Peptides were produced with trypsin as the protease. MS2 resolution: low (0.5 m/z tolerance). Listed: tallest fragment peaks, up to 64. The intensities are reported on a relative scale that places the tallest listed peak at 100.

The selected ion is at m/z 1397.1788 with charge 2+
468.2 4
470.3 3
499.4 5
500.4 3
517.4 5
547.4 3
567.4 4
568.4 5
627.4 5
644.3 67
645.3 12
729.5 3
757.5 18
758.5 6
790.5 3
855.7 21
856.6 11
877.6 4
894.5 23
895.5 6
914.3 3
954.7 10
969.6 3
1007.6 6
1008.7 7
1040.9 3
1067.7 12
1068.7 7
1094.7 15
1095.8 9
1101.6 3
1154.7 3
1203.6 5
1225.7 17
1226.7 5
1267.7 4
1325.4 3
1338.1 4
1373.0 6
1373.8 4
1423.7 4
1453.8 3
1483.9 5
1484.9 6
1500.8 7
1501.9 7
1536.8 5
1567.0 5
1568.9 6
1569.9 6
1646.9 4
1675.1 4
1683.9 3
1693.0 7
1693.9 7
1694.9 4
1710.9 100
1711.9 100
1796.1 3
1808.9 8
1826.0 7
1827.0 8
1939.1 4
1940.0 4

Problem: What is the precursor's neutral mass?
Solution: It comes to 2792.343 Da, via (m/z − 1.00728) × 2.

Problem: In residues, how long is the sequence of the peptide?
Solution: Residues: 23.

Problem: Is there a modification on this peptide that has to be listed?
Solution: Yes, the peptide bears cyclisation to pyroglutamate on the N-terminus and carbamidomethylation on C7.

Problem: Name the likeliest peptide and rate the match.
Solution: (-17.03)-QGWLVQC(+57.02)LDPLQFMSLHIPEENR
Confidence: high, 99%

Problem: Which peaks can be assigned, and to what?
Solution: 1711.9 y14 iso1, 1710.9 y14, 644.3 y5, 894.5 y7, 855.7 b7, 757.5 y6, 1225.7 y10, 1094.7 y9, 645.3 y5 iso1, 856.6 b7 iso1, 1095.8 y9 iso1, 1808.9 y15-NH3, 1827.0 y15 iso1, 1501.9 y12 iso1, 1500.8 y12, 1826.0 y15, 1693.0 y14-H2O, 1007.6 y8, 1568.9 b13, 895.5 y7 iso1, 1569.9 b13 iso1, 758.5 y6 iso1, 627.4 y5-NH3, 1226.7 y10 iso1, 1483.9 y12-NH3, 1940.0 y16 iso1, 877.6 y7-NH3, 567.4 b5, 1939.1 y16, 468.2 b4, 547.4 y4, 1154.7 y19-H2O^2+

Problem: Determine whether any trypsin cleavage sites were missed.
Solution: None were missed.

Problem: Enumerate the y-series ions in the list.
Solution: y4, y5, y6, y7, y8, y9, y10, y12, y14, y15 and y16.